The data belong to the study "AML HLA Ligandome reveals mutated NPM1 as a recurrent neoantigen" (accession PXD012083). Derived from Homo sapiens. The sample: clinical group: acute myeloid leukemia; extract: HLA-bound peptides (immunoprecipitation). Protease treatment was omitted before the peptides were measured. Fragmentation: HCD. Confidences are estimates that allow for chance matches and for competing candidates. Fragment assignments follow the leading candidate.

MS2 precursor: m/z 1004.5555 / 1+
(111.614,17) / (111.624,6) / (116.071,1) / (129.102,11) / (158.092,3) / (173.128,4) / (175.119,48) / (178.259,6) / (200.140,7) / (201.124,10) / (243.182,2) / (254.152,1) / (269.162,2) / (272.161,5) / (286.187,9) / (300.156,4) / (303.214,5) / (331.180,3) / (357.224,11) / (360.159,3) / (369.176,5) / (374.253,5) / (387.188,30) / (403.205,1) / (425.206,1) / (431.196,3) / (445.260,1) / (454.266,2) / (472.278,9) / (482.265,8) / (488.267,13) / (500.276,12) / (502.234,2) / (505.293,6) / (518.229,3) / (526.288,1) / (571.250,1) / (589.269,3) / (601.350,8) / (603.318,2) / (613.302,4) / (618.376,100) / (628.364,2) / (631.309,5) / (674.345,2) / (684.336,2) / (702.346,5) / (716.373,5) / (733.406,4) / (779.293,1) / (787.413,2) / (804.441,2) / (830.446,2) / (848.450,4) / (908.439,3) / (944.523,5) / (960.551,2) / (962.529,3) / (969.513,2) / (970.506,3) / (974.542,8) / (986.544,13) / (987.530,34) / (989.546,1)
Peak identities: y1+ at 175.119, y2+ at 303.214, y3+ at 374.253, y4+ at 505.293, y5+ at 618.376, y6+ at 733.406, y7+ at 804.441, b2+ at 201.124, b3+ at 272.161, b4+ at 387.188, b5+ at 500.276, b6+ at 631.309, b7+ at 702.346, b8+ at 830.446, y4-NH3+ at 488.267, y5-NH3+ at 601.350, y6-NH3+ at 716.373, y7-NH3+ at 787.413, b4-H2O+ at 369.176, b5-H2O+ at 482.265, b6-H2O+ at 613.302, b7-H2O+ at 684.336, a2+ at 173.128, a5+ at 472.278, a6+ at 603.318, parent-H2O+ at 986.544, parent-NH3+ at 987.530, internal-AK at 200.140, internal-LAD at 300.156, internal-MAK at 331.180, internal-DIM at 360.159, internal-ADIM at 431.196
Likeliest peptide: SLADIMAKR (prob. 0.99)
Mods: none; Monoisotopic mass: 1003.5485 Da; Precursor mass error: -0.2 ppm; Matched intensity: 75%; Backbone bonds with an ion: 7 of 8; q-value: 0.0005; Protein's organism: Homo sapiens; Measured neutral mass: 1003.548 Da; Stretches of unproven order: S1-L2